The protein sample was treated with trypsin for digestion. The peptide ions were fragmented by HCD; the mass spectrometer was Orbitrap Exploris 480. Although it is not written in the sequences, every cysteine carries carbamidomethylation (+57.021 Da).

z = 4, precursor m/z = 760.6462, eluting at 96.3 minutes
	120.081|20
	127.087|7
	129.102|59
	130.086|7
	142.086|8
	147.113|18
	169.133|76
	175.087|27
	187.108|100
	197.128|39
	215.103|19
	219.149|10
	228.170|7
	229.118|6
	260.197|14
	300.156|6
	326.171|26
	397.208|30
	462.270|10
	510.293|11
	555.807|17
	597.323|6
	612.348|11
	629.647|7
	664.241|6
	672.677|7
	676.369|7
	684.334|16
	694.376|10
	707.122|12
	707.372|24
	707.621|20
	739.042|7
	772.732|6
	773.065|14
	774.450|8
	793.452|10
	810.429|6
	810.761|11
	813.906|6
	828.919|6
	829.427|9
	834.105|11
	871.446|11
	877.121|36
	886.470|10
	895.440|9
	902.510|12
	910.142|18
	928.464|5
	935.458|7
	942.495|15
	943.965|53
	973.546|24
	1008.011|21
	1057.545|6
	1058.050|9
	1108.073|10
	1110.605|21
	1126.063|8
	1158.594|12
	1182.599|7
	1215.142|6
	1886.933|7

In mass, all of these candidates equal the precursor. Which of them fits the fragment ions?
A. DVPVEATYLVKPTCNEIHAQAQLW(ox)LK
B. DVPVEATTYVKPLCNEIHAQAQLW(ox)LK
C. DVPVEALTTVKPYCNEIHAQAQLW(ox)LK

The answer is C. Match counts for b and y ions: 18 for A, 18 for B and 27 for C.

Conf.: probable, 90%
Fragment assignments: {"129.102": "y1-H2O", "130.086": "y1-NH3", "147.113": "y1", "169.133": "int. VP-CO", "187.108": "a2", "197.128": "int. VP", "215.103": "b2", "228.170": "int. VK", "229.118": "int. VE", "260.197": "y2", "300.156": "int. VEA", "326.171": "int. PVE", "397.208": "int. PVEA", "462.270": "y3", "510.293": "int. PVEAL", "555.807": "y9²⁺", "612.348": "y10²⁺", "629.647": "y15³⁺", "664.241": "int. PYCNE", "707.122": "y24⁴⁺", "707.372": "y24⁴⁺ iso1", "707.621": "y24⁴⁺ iso2", "739.042": "y18³⁺", "772.732": "y19³⁺", "773.065": "y19³⁺ iso1", "774.450": "y6", "810.429": "y20³⁺", "810.761": "y20³⁺ iso1", "813.906": "y13²⁺", "834.105": "y21³⁺", "877.121": "y22³⁺", "895.440": "y14²⁺", "902.510": "y7", "910.142": "y23³⁺", "935.458": "y15-NH3²⁺", "942.495": "y24³⁺", "943.965": "y15²⁺", "973.546": "y8", "1008.011": "y16²⁺", "1057.545": "y17²⁺", "1058.050": "y17²⁺ iso1", "1108.073": "y18²⁺", "1110.605": "y9", "1158.594": "y19²⁺", "1215.142": "y20²⁺", "1886.933": "y15"}